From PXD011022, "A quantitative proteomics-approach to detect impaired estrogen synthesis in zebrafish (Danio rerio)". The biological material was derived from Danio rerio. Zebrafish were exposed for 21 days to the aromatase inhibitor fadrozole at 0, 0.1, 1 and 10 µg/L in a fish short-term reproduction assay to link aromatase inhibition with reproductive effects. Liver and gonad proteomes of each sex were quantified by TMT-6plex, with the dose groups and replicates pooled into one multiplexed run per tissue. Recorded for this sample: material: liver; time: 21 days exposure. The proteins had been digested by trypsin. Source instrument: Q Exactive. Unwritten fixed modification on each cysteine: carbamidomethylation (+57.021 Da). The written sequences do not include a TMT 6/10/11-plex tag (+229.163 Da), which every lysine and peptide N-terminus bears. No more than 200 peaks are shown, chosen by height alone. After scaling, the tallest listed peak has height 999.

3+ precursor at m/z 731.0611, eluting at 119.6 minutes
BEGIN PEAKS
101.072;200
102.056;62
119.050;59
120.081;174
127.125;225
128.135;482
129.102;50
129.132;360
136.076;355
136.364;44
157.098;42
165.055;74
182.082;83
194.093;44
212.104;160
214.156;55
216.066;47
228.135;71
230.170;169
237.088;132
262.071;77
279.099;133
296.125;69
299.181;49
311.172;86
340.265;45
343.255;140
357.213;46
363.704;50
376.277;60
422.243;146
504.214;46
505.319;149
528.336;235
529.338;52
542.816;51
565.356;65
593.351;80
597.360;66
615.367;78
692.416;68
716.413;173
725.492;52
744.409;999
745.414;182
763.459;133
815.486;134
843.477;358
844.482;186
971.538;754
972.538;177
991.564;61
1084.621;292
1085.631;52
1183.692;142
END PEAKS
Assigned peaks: 744.41 = b5, 971.54 = b7, 128.14 = tag reporter, 129.13 = tag reporter, 843.48 = b6, 136.08 = immonium Y, 1084.62 = b8, 528.34 = b3, 127.13 = tag reporter, 101.07 = immonium Q, 844.48 = b6 isotope, 745.41 = b5 isotope, 972.54 = b7 isotope, 716.41 = a5, 230.17 = intact tag, 1183.69 = b9, 343.26 = b1, 815.49 = a6, 279.10 = y2-NH3, 182.08 = y1, 615.37 = b4, 228.14 = internal-VQ, 296.13 = y2, 597.36 = b4-H2O, 102.06 = immonium E, 1085.63 = b8 isotope, 529.34 = b3 isotope, 129.10 = internal-GV-CO, 157.10 = internal-GV
First choice: LGQSEVQLVQTVIDGVNY 99%
Modifications: only the fixed ones; Error: -5.5 ppm; Backbone bonds with an ion: 10 of 17; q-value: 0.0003; Protein: Creatine kinase U-type, mitochondrial (ckmt1, Q7ZUN7); Position in protein: 376-393; Precursor neutral mass: 2190.161 Da